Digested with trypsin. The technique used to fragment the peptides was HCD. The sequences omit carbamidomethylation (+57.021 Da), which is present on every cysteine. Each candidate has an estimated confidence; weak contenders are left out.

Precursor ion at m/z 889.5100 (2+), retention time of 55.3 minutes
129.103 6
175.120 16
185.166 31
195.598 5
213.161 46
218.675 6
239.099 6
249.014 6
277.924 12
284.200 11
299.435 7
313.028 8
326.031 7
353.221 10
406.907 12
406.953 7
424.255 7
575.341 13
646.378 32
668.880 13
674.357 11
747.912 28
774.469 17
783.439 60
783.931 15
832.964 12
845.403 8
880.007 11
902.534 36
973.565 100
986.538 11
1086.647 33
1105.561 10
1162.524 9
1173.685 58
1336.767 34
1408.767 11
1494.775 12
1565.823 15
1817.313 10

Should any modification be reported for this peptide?
No modifications to list.

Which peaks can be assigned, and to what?
  175.12 y1
  575.34 y5
  646.38 y6
  774.47 y7
  902.53 y8
  973.57 y9
  1086.65 y10
  1173.69 y11
  1336.77 y12
  668.88 y12²⁺
  747.91 y14²⁺
  783.44 y15²⁺
  832.96 y16²⁺
  213.16 b2
  284.20 b3
  353.22 b4-H2O
  424.26 b5-H2O
  674.36 b7-H2O
  986.54 b10-H2O
  185.17 a2

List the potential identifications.
LVASAYSIAQKAGMIVR [0.99]